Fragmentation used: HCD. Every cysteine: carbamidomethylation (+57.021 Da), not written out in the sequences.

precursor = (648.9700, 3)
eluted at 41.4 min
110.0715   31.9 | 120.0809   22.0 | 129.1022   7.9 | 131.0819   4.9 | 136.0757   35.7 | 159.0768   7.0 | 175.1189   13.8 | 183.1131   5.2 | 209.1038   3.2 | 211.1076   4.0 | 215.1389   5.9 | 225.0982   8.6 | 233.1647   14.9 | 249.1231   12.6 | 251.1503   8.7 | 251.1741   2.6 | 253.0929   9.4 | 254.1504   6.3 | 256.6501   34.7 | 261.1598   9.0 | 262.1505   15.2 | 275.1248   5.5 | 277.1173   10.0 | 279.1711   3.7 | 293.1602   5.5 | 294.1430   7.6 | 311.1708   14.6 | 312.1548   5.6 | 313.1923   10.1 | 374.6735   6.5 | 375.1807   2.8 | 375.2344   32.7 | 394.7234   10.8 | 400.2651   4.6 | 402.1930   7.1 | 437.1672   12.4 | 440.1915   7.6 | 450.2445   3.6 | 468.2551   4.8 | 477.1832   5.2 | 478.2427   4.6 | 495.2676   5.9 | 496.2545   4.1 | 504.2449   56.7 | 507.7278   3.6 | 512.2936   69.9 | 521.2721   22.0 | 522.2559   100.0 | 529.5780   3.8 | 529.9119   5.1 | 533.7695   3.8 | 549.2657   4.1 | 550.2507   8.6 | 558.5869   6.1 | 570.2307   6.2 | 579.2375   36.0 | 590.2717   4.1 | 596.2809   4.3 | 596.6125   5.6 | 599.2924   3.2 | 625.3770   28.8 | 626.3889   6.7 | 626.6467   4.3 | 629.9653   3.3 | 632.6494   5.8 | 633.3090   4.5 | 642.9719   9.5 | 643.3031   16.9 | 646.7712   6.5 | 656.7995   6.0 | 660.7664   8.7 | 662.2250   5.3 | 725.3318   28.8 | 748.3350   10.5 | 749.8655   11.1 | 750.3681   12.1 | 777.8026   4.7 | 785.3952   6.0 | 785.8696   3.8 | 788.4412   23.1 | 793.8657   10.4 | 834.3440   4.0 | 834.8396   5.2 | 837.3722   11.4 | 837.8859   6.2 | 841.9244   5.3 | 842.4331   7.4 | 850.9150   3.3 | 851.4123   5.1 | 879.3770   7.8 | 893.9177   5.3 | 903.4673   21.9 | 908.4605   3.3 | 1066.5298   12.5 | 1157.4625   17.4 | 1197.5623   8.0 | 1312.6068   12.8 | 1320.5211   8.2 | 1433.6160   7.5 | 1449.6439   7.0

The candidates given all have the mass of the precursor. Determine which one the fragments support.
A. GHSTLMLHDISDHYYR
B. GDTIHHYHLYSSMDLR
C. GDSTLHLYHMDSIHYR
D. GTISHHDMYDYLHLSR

D: GTISHHDMYDYLHLSR.

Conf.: firm
Matched peaks: y1 at 175.12 | y2 at 262.15 | y3 at 375.23 | y4 at 512.29 | y4(2+) at 256.65 | y5 at 625.38 | y5(2+) at 313.19 | y6 at 788.44 | y6(2+) at 394.72 | y7 at 903.47 | y8 at 1066.53 | y8(2+) at 533.77 | y9 at 1197.56 | y9(2+) at 599.29 | y10 at 1312.61 | y10(2+) at 656.80 | y11 at 1449.64 | y11(2+) at 725.33 | y12(2+) at 793.87 | y13(2+) at 837.37 | y13(3+) at 558.59 | y14(2+) at 893.92 | y14(3+) at 596.28 | y15(3+) at 629.97 | b2 at 159.08 | b5 at 496.25 | b6 at 633.31 | b7 at 748.34 | b7(2+) at 374.67 | b8 at 879.38 | b8(2+) at 440.19 | b10 at 1157.46 | b10(2+) at 579.24 | b11 at 1320.52 | b11(2+) at 660.77 | b12 at 1433.62 | y4-17 at 495.27 | b3-18 at 254.15 | b5-18 at 478.24 | b10-18(2+) at 570.23 | a2 at 131.08 | a5 at 468.26 | prec-18(3+) at 642.97 | int(TI) at 215.14 | int(SH) at 225.10 | int(LH) at 251.15 | int(HD) at 253.09 | int(HH) at 275.12 | int(SHHD) at 477.18 | imm(H) at 110.07 | imm(Y) at 136.08 | y14(3+) iso1 at 596.61 | prec-18(3+) iso1 at 643.30